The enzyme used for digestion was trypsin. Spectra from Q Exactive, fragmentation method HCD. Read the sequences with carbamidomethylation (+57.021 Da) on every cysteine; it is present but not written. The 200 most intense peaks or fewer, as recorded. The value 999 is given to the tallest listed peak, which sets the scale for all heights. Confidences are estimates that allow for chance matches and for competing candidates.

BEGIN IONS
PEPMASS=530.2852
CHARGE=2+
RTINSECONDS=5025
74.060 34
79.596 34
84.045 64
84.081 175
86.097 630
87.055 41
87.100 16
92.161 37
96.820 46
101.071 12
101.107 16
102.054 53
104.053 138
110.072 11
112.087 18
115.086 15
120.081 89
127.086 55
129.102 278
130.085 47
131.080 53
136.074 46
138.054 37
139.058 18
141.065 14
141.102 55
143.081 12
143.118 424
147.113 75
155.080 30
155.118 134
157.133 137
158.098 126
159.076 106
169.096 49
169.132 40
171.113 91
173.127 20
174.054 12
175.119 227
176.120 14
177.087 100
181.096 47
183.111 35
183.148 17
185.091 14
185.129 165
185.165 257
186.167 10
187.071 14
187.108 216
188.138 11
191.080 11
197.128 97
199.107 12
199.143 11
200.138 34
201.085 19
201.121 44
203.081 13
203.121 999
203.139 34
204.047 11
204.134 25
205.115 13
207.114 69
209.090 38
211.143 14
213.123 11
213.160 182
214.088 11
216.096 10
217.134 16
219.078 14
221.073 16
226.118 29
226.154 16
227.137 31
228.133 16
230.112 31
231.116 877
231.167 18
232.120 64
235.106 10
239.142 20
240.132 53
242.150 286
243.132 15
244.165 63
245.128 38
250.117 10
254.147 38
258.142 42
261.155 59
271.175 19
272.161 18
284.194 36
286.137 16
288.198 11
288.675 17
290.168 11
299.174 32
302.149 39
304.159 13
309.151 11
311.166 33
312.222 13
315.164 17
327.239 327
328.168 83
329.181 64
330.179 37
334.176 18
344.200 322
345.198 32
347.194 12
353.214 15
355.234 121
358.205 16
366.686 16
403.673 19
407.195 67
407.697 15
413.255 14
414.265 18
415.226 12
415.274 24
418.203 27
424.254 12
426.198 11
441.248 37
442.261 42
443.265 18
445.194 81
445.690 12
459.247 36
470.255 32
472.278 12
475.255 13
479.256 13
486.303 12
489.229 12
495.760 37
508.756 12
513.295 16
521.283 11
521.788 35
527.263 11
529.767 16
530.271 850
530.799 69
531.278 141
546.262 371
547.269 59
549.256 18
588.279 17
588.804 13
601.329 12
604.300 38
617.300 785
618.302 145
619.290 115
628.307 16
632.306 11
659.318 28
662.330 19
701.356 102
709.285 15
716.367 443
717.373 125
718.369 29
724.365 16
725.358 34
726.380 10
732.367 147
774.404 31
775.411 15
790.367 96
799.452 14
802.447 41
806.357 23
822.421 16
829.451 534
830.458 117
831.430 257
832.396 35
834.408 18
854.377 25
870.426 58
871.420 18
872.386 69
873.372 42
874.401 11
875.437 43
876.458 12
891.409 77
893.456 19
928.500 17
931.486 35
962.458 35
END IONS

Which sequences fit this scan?
MVLVAGANER
Estimated confidence: 0.99
Not ruled out: -

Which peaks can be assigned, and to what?
203.121 = a2 | 231.116 = b2 | 617.300 = y6 | 86.097 = L/I immonium | 829.451 = y8 | 716.367 = y7 | 143.118 = VA-CO internal | 546.262 = y5 | 344.200 = b3 | 185.165 = VL-CO internal | 175.119 = y1 | 213.160 = VL internal | 618.302 = y6 M+1 | 104.053 = M immonium | 717.373 = y7 M+1 | 830.458 = y8 M+1 | 171.113 = VA internal | 84.045 = E-H2O immonium | 232.120 = b2 M+1 | 547.269 = y5 M+1 | 102.054 = E immonium | 87.055 = N immonium | 284.194 = LVA internal | 418.203 = y3 | 112.087 = R-NH3 immonium | 228.133 = VAG internal | 87.100 = L/I immonium M+1 | 176.120 = y1 M+1 | 304.159 = y2 | 415.226 = y8^2 | 309.151 = y6^2 | 521.283 = precursor-H2O^2 | 186.167 = VL-CO internal M+1
Probably co-isolated: VMVICTNPK, 2+, precursor 531.28. Ions: 147.113 = y1 | 244.165 = y2 | 358.205 = y3 | 443.265 = b4 | 619.290 = y5 | 732.367 = y6